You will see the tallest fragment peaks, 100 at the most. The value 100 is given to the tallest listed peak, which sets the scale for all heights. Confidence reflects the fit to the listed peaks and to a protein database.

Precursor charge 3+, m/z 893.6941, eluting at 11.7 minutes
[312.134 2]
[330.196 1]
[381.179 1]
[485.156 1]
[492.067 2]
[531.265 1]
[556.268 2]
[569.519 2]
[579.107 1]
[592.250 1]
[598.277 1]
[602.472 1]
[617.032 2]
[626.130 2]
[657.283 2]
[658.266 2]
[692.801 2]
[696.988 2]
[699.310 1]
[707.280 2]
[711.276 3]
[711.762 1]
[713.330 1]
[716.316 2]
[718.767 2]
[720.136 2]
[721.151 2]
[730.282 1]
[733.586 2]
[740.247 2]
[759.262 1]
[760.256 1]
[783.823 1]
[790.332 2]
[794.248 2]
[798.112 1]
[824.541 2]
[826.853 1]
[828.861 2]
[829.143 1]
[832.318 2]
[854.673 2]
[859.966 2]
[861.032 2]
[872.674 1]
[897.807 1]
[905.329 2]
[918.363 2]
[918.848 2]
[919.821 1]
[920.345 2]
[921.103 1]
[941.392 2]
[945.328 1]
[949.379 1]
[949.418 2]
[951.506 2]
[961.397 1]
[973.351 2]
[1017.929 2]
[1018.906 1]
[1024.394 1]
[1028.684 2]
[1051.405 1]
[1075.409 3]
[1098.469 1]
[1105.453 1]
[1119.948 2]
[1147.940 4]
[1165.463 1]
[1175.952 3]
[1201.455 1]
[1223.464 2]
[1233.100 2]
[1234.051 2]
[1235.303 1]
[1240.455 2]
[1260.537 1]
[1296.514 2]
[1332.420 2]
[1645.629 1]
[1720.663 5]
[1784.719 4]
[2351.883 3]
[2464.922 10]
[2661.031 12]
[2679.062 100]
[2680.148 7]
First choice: TLNGGSDAQDGNQPQHNGES[+79.9663]NEDSK
Chance of being right: 0.80
Alternative assignments: TLNGGSDAQDGNQPQHNGESNEDS[+79.9663]K 0.15
Too few site-determining ions to place the modification firmly.
Protein match: PC4 and SFRS1-interacting protein (PSIP1, O75475)
Residues: 477-501
Organism: Homo sapiens
Observed mass: 2678.060 Da
Annotation, assuming the first: y5 592.25 | y12^2 711.28 | b8 716.32 | y6 759.26 | y7-98 790.33 | y14^2 832.32 | precursor-98^3 861.03 | y16^2 918.36 | b10-18 941.39 | y8 945.33 | y9-98 961.40 | y17-18^2 973.35 | y19^2 1075.41 | y22^2 1175.95 | b23^2 1223.46 | y14-18 1645.63 | y15 1720.66 | y23 2464.92 | precursor 2679.06

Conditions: Biological source: Homo sapiens. Recorded for this sample: strain: HEK293T; material: cell lysate; extract: TiO2 phosphopeptide enrichment. The proteins had been digested by trypsin.